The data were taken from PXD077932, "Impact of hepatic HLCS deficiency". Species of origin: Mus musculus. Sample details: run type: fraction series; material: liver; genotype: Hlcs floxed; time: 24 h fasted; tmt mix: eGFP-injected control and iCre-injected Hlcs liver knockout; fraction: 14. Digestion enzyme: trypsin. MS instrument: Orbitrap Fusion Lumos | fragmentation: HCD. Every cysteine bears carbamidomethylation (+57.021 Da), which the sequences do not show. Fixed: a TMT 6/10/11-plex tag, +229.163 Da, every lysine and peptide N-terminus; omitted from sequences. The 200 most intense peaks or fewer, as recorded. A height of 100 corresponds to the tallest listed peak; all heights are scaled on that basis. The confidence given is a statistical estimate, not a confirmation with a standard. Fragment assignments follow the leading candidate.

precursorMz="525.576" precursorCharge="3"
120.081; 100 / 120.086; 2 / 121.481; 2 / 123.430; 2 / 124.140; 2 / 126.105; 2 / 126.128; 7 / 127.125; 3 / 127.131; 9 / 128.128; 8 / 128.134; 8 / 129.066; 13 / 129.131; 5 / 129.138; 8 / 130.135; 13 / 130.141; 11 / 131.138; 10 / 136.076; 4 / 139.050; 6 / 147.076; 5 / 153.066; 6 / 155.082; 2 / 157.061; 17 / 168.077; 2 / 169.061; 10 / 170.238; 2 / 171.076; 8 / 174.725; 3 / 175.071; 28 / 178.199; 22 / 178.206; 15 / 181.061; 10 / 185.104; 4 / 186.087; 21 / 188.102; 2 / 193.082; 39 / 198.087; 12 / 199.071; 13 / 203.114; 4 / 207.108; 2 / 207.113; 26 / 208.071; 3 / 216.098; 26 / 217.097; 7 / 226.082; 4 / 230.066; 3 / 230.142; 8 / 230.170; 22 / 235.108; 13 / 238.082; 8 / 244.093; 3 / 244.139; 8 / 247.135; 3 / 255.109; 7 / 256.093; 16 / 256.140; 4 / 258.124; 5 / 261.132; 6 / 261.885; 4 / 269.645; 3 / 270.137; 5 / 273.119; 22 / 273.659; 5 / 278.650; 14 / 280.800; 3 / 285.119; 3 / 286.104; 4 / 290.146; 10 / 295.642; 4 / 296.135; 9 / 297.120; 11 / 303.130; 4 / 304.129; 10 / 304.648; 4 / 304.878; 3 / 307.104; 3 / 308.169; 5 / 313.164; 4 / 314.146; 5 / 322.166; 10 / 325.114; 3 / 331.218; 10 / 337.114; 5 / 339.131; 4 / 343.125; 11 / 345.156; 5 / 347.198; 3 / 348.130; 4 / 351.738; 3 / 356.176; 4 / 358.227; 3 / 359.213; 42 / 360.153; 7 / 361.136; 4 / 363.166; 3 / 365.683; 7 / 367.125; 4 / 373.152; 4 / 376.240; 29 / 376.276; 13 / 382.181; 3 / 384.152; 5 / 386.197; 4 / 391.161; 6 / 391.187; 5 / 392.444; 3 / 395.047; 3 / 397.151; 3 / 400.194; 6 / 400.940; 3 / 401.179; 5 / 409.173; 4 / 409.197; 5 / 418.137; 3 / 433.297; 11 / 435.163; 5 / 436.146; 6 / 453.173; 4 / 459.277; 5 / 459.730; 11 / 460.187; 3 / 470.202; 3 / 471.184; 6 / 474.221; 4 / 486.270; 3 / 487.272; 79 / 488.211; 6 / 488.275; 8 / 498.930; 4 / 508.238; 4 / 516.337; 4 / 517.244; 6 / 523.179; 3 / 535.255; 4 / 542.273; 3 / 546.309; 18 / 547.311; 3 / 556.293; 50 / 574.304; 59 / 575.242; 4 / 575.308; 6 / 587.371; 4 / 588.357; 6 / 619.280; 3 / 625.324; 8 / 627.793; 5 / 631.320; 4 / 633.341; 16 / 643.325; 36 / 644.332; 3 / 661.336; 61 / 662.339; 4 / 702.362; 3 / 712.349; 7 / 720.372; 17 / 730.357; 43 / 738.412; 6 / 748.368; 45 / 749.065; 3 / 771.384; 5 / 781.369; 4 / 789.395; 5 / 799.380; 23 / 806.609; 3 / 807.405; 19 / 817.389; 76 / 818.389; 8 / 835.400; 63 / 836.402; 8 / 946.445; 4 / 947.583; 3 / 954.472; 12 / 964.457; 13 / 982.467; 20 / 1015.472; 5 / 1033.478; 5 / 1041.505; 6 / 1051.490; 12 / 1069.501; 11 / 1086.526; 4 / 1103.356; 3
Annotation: 193.082 y2, 359.213 b1, 487.272 b2, 574.304 b3, 661.336 b4, 748.368 b5, 835.400 b6, 982.467 b7, 1069.501 b8, 175.071 y2-H2O, 303.130 y3-H2O, 360.153 y4-H2O, 361.136 y4-NH3, 488.211 y5-H2O, 575.242 y6-H2O, 556.293 b3-H2O, 643.325 b4-H2O, 730.357 b5-H2O, 817.389 b6-H2O, 964.457 b7-H2O, 1051.490 b8-H2O, 331.218 a1, 459.277 a2, 546.309 a3, 633.341 a4, 720.372 a5, 807.405 a6, 954.472 a7, 1041.505 a8, 186.087 int QG, 188.102 int QS-CO, 198.087 int QS-H2O, 207.113 int SF-CO, 216.098 int QS, 217.097 int SF-H2O, 235.108 int SF, 255.109 int SQG-H2O, 273.119 int SQG, 314.146 int QGQ, 345.156 int FSQ-H2O, 363.166 int FSQ, 401.179 int SQGQ, 409.173 int SSSF, 120.081 imm F, 230.170 cleaved tag, 126.128 reporter ion, 127.125 reporter ion, 127.131 reporter ion, 128.128 reporter ion, 128.134 reporter ion, 129.131 reporter ion, 129.138 reporter ion, 130.135 reporter ion, 130.141 reporter ion, 131.138 reporter ion, 488.275 b2 isotope, 547.311 a3 isotope, 575.308 b3 isotope, 644.332 b4-H2O isotope, 662.339 b4 isotope, 818.389 b6-H2O isotope, 836.402 b6 isotope
Candidate: EQSSSSFSQGQSS (99%)
Mods: only the fixed ones
Formula: C60[13C]4H100N17[15N]O28
Monoisotopic mass: 1573.7059 Da
Bond coverage: 9 of 12
Protein: Keratin, type I cytoskeletal 16 (KRT16, P08779)
Position in protein: 461-473
Organism: Homo sapiens
Neutral mass: 1573.706 Da